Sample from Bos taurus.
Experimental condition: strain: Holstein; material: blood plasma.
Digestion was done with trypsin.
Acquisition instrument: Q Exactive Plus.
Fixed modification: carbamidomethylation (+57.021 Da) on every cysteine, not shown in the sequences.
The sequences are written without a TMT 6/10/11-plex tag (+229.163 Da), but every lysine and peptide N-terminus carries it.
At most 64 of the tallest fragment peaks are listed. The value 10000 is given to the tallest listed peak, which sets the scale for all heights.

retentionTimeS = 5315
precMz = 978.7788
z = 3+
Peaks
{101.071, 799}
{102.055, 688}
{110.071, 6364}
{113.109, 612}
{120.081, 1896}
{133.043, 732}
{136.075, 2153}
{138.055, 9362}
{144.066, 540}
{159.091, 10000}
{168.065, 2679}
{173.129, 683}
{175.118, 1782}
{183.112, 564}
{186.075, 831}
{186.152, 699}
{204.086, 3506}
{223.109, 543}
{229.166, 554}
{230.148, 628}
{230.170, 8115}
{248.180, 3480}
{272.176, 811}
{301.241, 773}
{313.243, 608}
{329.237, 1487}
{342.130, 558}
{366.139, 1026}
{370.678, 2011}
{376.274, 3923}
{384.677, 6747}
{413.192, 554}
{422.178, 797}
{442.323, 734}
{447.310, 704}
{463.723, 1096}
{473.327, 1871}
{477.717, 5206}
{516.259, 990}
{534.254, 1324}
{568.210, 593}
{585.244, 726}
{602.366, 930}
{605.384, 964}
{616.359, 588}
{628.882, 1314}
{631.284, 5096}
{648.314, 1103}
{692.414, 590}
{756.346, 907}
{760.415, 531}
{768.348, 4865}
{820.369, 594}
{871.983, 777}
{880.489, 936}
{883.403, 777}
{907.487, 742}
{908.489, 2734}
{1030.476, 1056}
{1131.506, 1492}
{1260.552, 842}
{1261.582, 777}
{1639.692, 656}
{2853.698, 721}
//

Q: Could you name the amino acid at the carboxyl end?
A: It is arginine (R).

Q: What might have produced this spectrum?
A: GNDDHWIIDTDYETFAVQYSCR
Confidence: 99%
Could also be: none in contention

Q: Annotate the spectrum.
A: imm. W 159.091; intact tag 230.170; b5^2 384.677; imm. H 110.071; b6^2 477.717; b4 631.284; b5 768.348; imm. Y 136.075; imm. F 120.081; y1 175.118; y9 1131.506; b7^2 534.254; b9^2 648.314; y8 1030.476; b3 516.259; b11^2 756.346; y10 1260.552; imm. Q 101.071; y3 422.178; y7 883.403; imm. C(cam) 133.043; y4 585.244; imm. E 102.055; y13 1639.692; y13^2 820.369; y4-NH3 568.210